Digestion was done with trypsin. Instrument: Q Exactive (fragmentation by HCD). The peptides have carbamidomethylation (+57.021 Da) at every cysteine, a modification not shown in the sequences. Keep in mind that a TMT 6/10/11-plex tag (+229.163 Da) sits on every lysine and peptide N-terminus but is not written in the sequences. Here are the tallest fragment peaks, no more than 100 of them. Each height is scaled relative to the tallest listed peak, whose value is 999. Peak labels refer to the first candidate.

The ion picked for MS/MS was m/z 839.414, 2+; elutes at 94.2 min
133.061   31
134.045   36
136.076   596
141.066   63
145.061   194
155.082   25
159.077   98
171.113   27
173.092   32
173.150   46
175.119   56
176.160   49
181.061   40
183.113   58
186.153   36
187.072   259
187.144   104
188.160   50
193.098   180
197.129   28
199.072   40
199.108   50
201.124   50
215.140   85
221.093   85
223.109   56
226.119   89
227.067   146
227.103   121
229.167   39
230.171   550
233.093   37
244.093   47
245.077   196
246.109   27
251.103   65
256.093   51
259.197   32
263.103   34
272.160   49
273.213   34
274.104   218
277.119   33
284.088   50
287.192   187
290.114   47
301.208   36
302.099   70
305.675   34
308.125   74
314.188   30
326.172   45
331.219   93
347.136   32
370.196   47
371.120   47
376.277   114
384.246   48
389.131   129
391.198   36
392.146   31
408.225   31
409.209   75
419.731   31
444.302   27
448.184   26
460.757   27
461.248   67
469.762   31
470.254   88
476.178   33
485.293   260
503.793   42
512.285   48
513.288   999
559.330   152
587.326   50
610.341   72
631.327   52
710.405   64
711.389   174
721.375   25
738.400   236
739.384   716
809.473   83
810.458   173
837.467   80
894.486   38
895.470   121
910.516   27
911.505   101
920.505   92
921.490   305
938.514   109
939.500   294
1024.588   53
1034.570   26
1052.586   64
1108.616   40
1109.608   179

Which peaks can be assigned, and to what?
134.045: y1, 136.076: imm(Y), 230.171: cleaved tag, 245.077: y2-H2O, 256.093: internal SGE-H2O, 259.197: a1, 272.160: internal TIG, 274.104: internal SGE, 287.192: b1, 290.114: internal GYS-H2O, 302.099: y3-H2O, 308.125: internal GYS, 384.246: b2, 389.131: y4-H2O, 485.293: a3, 513.288: b3, 610.341: b4, 710.405: a5, 721.375: b5-NH3, 738.400: b5, 809.473: a6, 837.467: b6, 910.516: a7, 920.505: b7-H2O, 921.490: b7-NH3, 938.514: b7, 1034.570: b8-NH3, 1108.616: b9

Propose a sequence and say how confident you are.
  GPEPQVTIGYSGED (99%)

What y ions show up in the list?
y1.